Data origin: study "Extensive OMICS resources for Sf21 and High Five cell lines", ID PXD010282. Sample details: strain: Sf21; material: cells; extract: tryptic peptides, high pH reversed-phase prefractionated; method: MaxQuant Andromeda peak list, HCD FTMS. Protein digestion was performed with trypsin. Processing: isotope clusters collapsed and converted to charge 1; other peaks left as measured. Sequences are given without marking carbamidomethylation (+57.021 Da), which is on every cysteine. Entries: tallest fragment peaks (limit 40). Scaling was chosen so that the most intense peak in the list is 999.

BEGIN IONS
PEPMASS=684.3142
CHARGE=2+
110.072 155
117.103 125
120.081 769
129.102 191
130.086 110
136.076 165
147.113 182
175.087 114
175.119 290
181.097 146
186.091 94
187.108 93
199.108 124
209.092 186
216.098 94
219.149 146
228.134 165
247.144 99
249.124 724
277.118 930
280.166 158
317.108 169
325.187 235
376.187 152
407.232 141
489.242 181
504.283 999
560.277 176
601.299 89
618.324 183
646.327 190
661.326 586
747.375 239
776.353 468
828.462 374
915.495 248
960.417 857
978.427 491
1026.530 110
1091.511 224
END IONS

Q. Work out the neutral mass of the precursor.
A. A neutral mass of 1366.614 Da follows from (m/z − 1.00728) × 2.

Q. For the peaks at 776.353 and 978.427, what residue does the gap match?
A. A gap of 202.074 fits tryptophan (W) with oxidation, residue mass 202.074.

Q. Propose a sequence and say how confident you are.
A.
1. FEIW[Oxidation]DTAGQER 0.90

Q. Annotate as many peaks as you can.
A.
immonium F	120.08
y1	175.12
a2	249.12
b2	277.12
y4	489.24
y5	560.28
y6	661.33
y7	776.35
y8-H2O	960.42
y8	978.43
y9	1091.51

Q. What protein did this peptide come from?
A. small monomeric GTPase (LOC118273103, A0A2H1W672, Spodoptera frugiperda), residues 73 to 83; the same sequence is also encoded elsewhere (other genes: 1).

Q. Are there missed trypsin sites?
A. Zero missed sites.